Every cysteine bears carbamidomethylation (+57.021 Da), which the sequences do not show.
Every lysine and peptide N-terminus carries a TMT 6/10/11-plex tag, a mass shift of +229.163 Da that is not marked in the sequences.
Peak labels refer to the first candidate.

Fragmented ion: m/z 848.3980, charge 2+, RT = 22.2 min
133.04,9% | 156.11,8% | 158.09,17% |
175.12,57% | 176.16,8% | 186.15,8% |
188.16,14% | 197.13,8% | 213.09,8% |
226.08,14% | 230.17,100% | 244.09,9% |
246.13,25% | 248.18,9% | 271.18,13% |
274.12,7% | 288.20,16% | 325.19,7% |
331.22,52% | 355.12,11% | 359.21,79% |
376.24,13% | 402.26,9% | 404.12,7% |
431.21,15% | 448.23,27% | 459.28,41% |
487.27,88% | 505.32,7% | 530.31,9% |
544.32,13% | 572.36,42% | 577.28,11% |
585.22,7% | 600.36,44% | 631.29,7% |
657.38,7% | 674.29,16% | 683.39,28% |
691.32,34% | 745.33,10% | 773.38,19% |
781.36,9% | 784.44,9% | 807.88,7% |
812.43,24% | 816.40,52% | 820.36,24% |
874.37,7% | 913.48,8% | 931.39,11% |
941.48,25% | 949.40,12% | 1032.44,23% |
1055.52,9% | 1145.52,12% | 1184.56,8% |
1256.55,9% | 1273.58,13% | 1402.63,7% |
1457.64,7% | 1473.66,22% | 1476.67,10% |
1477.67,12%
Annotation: 133.04 [immonium C(cam)], 158.09 [y1-NH3], 175.12 [y1], 226.08 [int. EN-H2O], 230.17 [intact tag], 244.09 [int. EN], 246.13 [int. CL-CO], 271.18 [y2-NH3], 274.12 [int. CL], 288.20 [y2], 331.22 [a1], 359.21 [b1], 404.12 [int. NEC], 431.21 [y3-NH3], 448.23 [y3], 459.28 [a2], 487.27 [b2], 572.36 [a3], 577.28 [y4], 600.36 [b3], 674.29 [y5-NH3], 683.39 [b4-CH4SO], 691.32 [y5], 812.43 [b5-CH4SO], 816.40 [precursor-CH4SO^2], 820.36 [y6], 931.39 [y7-H2O], 941.48 [b6-CH4SO], 949.40 [y7], 1032.44 [y8-CH4SO], 1055.52 [b7-CH4SO], 1145.52 [y9-CH4SO], 1184.56 [b8-CH4SO], 1273.58 [y10-CH4SO]
Hits:
1. EQLM(+15.99)EENECLR (prob. 99%)
Mods: oxidation on M4
Calculated monoisotopic mass: 1694.7807 Da
Precursor error: +0.5 ppm
Share of listed intensity explained: 77%
Source protein: Similar to CG31653-PA, isoform CRA_a (Bltp3b, A6IFS5)
Position in protein: 1422-1432
Order not shown by the fragments: none

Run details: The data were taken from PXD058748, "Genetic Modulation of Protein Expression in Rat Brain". Sample organism: Rattus norvegicus. Sample conditions: material: whole brain. The digesting enzyme was trypsin. For these measurements the instrument was Orbitrap Fusion and fragmentation was done by HCD.